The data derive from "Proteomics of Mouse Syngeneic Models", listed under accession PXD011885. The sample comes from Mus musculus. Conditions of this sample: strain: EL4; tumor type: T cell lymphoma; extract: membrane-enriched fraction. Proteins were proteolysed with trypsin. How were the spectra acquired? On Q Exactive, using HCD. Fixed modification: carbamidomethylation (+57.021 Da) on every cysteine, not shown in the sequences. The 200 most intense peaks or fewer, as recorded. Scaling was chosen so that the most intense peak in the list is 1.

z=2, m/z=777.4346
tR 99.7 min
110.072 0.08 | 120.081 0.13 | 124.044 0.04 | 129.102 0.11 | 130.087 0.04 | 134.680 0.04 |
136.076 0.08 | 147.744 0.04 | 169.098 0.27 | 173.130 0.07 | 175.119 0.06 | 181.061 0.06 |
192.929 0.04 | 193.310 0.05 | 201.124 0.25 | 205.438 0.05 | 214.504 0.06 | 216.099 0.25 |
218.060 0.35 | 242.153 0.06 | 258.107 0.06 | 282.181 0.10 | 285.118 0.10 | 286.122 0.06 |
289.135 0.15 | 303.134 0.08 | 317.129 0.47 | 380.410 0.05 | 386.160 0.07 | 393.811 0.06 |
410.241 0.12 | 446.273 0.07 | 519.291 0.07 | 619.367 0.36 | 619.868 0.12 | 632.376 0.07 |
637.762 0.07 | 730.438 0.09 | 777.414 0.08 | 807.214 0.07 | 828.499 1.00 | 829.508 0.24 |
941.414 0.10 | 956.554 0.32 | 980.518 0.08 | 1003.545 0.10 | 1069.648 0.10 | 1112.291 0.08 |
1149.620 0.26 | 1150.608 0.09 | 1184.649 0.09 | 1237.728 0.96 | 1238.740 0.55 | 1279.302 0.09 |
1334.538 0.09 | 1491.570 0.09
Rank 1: CGVPAIQPVLSGLSR [almost certain]
Modified residues: only the fixed ones | Formula: C67H116N20O20S | Error: +9.7 ppm | Intensity explained: 65% | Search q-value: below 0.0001 | From protein: Chymotrypsinogen A (P00766) | Residues: 1-15 | Protein's organism: Bos taurus | Neutral mass: 1552.855 Da | Order not shown by the fragments: C1-G2, P4-A5, P8-V9, S11-S14
Annotation: y_1+ (175.119); y_5+ (519.291); y_6+ (632.376); y_8+ (828.499); y_9+ (956.554); y_10+ (1069.648); y_12+ (1237.728); y_12++ (619.367); b_2+ (218.060); b_3+ (317.129); a_3+ (289.135); int PA (169.098); int LS-CO (173.130); int LS (201.124); int IQ (242.153); int PAI (282.181); int PAIQ (410.241); y_12++ M+1 (619.868); y_8+ M+1 (829.508); y_12+ M+1 (1238.740)